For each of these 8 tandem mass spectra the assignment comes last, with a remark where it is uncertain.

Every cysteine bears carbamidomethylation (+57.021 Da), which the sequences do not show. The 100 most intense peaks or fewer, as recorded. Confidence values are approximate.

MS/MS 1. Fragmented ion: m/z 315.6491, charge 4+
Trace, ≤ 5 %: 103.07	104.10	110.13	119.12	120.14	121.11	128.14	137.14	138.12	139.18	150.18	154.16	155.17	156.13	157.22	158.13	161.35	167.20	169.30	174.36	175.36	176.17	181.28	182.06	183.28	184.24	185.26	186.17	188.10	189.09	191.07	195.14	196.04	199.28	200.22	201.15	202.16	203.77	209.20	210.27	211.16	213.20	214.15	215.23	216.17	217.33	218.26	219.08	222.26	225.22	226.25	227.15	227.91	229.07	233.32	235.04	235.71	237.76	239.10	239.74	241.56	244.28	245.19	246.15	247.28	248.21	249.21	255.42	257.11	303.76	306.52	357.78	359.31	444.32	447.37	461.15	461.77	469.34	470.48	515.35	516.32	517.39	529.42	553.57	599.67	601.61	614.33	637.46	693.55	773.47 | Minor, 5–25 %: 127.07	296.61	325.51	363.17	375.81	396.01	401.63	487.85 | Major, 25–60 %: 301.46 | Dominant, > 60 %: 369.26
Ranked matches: {"GPMSHGSHFHR[Label:13C(6)15N(4)]": "99%"}
PTMs: a heavy SILAC label on R11
Theoretical neutral mass: 1258.5653 Da
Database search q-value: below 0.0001
Residues the ladder does not order: G6-S7, H8-R11
Matched peaks: 369.26: y9^3+; 401.63: y10^3+; 296.61: y7^3+; 487.85: y8^2+; 127.07: a2; 375.81: y6^2+; 444.32: y7^2+; 155.17: b2; 303.76: y4^2+

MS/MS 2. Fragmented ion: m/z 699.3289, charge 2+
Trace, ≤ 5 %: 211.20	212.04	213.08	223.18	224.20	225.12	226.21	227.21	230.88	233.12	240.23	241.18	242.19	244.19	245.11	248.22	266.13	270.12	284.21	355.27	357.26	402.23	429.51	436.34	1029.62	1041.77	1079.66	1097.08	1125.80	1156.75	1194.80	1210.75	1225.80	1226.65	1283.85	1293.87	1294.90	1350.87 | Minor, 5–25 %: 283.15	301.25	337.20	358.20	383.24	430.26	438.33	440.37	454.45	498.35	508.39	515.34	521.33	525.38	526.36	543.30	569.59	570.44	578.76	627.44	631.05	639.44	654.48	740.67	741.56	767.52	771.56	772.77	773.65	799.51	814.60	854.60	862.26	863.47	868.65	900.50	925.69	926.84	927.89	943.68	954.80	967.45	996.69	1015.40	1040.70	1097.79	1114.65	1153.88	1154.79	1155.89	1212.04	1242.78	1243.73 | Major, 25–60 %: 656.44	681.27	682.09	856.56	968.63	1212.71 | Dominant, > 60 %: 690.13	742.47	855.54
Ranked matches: {"NADELLDEDVEK[Label:13C(6)15N(2)]": "99%"}
PTMs: a heavy SILAC label on K12
Theoretical neutral mass: 1396.6449 Da
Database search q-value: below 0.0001
Residues the ladder does not order: N1-A2
Matched peaks: 855.54: y7; 742.47: y6; 690.13: precursor-18^2+; 968.63: y8; 1212.71: y10; 856.56: y7 iso1; 656.44: b6; 1097.79: y9; 543.30: b5; 627.44: y5; 525.38: b5-18; 639.44: b6-17; 498.35: y4; 430.26: b4; 900.50: b8; 771.56: b7; 1243.73: b11; 1114.65: b10; 515.34: a5; 1015.40: b9; 301.25: b3; 383.24: y3; 283.15: b3-18; 402.23: a4; 1079.66: y9-18

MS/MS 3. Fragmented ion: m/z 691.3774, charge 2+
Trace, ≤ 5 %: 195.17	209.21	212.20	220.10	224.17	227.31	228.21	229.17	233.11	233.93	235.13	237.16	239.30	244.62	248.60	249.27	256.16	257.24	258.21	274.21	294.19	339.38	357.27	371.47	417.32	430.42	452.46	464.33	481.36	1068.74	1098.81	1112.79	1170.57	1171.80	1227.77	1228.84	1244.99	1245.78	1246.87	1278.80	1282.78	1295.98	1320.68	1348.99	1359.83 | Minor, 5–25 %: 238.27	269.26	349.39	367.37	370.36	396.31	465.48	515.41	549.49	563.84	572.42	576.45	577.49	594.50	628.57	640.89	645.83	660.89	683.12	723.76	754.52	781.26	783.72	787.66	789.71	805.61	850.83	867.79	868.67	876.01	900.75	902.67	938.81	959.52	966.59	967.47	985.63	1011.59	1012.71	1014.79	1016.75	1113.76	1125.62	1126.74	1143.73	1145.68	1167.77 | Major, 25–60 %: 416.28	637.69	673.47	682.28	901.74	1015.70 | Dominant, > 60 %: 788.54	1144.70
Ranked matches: {"TK[Label:13C(6)15N(2)]ENICIVFGGK[Label:13C(6)15N(2)]": "99%"}
PTMs: a heavy SILAC label on K2 and a heavy SILAC label on K12
Theoretical neutral mass: 1380.7406 Da
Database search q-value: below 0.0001
Residues the ladder does not order: none
Matched peaks: 1144.70: y10; 788.54: y7; 1015.70: y9; 682.28: precursor-18^2+; 416.28: y4; 901.74: y8; 1145.68: y10 iso1; 515.41: y5; 628.57: y6; 640.89: y11^2+; 594.50: b5; 966.59: b8; 577.49: b5-17; 967.47: b8 iso1; 1016.75: y9 iso1; 367.37: b3; 1113.76: b9; 1126.74: y10-18; 238.27: b2; 754.52: b6; 349.39: b3-18; 576.45: b5-18; 902.67: y8 iso1; 789.71: y7 iso1; 269.26: y3; 417.32: y4 iso1; 464.33: b4-17; 481.36: b4; 1227.77: b11; 339.38: a3; 1228.84: b11 iso1

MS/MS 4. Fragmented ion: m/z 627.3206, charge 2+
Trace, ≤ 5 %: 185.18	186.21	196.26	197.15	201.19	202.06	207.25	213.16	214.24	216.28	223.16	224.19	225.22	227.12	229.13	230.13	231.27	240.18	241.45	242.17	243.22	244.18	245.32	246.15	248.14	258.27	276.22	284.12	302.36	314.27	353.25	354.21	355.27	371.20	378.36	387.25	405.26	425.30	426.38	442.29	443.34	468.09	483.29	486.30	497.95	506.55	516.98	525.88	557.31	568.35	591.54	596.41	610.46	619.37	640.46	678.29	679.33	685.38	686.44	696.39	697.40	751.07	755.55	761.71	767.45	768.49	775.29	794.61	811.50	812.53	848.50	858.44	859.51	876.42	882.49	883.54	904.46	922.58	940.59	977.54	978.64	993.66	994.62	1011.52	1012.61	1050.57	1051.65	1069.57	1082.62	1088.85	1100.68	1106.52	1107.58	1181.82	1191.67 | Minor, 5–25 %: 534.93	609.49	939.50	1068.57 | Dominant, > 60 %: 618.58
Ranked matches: {"QIEAGDFDK[Label:13C(6)15N(2)]SK[Label:13C(6)15N(2)]": "70%"}
Matched peaks: 618.58: precursor-18^2+; 883.54: y8; 812.53: y7

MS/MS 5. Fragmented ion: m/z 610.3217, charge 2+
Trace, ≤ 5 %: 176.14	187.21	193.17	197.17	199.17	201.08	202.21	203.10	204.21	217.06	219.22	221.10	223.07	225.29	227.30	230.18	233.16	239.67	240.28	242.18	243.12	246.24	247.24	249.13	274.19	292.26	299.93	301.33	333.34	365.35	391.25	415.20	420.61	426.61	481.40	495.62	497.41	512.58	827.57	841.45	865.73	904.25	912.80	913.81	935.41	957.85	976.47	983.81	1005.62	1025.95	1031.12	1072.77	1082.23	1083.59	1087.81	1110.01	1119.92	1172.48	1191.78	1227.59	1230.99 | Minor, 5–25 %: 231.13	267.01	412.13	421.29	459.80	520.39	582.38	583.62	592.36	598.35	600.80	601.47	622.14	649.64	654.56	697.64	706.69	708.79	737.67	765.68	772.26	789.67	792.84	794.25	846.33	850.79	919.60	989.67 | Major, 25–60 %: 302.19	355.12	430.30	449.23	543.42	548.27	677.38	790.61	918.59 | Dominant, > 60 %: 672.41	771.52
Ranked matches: {"[Delta:H(2)C(2)]-FGAFVELPEGK": "90%"}
PTMs: an acetaldehyde adduct on the N-terminus
Theoretical neutral mass: 1218.6285 Da
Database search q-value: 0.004
Residues the ladder does not order: F1-G2, G10-K11
Matched peaks: 672.41: y6; 771.52: y7; 790.61: b7; 449.23: b4; 430.30: y4; 302.19: b3; 918.59: y8; 548.27: b5; 677.38: b6; 543.42: y5; 421.29: a4; 989.67: y9; 231.13: b2; 520.39: a5; 601.47: precursor-18^2+; 459.80: y8^2+; 919.60: y8 iso1; 203.10: a2; 333.34: y3; 274.19: a3; 204.21: y2

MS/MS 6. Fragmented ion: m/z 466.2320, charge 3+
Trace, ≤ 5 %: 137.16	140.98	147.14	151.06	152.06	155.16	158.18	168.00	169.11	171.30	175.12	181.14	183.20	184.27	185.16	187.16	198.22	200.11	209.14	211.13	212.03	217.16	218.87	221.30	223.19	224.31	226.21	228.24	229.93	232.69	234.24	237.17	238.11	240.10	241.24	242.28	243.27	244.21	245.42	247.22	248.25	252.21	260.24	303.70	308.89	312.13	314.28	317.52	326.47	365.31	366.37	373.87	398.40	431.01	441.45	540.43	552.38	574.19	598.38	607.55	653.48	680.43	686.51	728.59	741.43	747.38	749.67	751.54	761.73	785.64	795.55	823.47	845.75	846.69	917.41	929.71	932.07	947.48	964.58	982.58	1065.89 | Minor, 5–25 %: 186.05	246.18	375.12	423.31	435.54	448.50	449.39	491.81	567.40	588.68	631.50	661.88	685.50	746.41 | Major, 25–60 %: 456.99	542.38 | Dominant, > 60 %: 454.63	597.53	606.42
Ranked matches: {"GQQTHVN[Deamidated]GDQALK": "98%"}
PTMs: deamidation on N7
Theoretical neutral mass: 1395.6743 Da
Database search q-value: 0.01
Residues the ladder does not order: G1-Q2, D9-K13
Matched peaks: 606.42: y11^2+; 597.53: y11-18^2+; 542.38: y10^2+; 375.12: b7-17^2+ or b7-18^2+; 186.05: b2; 746.41: y7; 491.81: y9^2+; 423.31: y8^2+; 631.50: y6; 169.11: b2-17; 574.19: y5; 373.87: y7^2+; 552.38: b5; 326.47: b6^2+; 747.38: y7 iso1

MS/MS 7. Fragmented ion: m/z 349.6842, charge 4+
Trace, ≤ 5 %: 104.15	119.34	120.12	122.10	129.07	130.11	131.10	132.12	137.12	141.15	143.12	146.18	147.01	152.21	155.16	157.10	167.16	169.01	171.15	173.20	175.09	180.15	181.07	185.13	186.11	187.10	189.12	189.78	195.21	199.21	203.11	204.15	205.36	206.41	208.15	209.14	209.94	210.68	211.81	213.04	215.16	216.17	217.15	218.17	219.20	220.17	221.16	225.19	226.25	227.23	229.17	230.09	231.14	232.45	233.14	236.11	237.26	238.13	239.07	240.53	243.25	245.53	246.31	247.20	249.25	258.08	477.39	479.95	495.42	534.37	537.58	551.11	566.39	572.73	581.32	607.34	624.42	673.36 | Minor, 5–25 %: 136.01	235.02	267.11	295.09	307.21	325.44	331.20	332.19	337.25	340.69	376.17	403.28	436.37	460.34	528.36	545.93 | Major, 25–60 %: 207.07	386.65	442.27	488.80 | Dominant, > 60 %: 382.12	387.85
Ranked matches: {"AYANGFVHLHTR[Label:13C(6)15N(4)]": "99%"}
PTMs: a heavy SILAC label on R12
Theoretical neutral mass: 1394.7083 Da
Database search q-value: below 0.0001
Residues the ladder does not order: H8-R12
Matched peaks: 382.12: y10-18^3+; 387.85: y10^3+; 442.27: y11^3+; 207.07: a2; 386.65: y6^2+; 488.80: y8^2+; 403.28: b4-17; 235.02: b2; 545.93: y9^2+; 460.34: y7^2+; 136.01: imm(Y); 337.25: y5^2+; 477.39: b5

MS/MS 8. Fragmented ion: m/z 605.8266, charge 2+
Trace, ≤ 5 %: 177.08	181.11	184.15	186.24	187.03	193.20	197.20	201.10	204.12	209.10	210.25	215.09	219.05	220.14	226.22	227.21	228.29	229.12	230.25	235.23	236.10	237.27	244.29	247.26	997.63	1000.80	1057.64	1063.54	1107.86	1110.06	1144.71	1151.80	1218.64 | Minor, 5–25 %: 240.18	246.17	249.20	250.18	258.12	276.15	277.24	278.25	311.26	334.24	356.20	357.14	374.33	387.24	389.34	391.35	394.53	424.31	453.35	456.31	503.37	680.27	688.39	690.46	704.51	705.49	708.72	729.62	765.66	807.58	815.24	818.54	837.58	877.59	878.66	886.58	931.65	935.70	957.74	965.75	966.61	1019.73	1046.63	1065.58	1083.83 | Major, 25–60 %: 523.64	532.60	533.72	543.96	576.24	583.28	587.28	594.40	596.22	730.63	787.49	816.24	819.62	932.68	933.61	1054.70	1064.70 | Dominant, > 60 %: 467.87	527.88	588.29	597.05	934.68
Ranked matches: {"FEGFKVEQVK": "99%"}
PTMs: none
Theoretical neutral mass: 1209.6394 Da
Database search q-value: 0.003
Specificity: one end was not made by the enzyme
Residues the ladder does not order: K5-V6
Matched peaks: 467.87: y8^2+; 597.05: precursor-18^2+; 934.68: y8; 730.63: y6; 819.62: b7-18; 1064.70: b9; 532.60: y9^2+; 249.20: a2; 503.37: y4; 277.24: b2; 935.70: y8 iso1; 334.24: b3; 690.46: b6-18; 837.58: b7; 453.35: a4; 965.75: b8; 877.59: y7; 246.17: y2; 1065.58: b9 iso1; 374.33: y3; 966.61: b8 iso1; 878.66: y7 iso1; 1063.54: y9

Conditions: Organism(s): Staphylococcus aureus subsp. aureus str. Newman. The proteins had been digested by trypsin. Low-resolution MS/MS; allow 0.5 m/z on fragment masses.